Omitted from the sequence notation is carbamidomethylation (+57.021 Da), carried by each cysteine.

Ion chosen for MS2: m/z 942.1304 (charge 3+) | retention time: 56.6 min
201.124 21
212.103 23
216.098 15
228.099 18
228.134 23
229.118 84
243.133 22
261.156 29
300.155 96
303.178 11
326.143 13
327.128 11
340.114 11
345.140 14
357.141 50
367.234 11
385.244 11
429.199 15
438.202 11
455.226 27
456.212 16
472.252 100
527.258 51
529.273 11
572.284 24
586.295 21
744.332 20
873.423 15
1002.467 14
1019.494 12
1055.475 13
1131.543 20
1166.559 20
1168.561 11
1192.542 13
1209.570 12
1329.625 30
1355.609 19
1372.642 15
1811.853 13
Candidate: LDALEPDNRIESEGGLIETWNPNNK
Estimated confidence: probable, 90%
PTMs: none
Explained intensity: 53%
Residues whose order the peaks leave open: L1-D2, L4-I17, T19-W20, P22-N23, N24-K25
Fragment assignments: 201.12: a2; 212.10: internal NP; 228.13: internal GGL; 229.12: b2; 243.13: internal LE; 261.16: y2; 300.16: b3; 327.13: internal PDN; 429.20: internal DALE; 455.23: y4-NH3; 472.25: y4; 586.30: y5; 873.42: y7; 1002.47: y8; 1168.56: b21-NH3++

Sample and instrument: The enzyme used for digestion was trypsin. Which fragmentation method? HCD.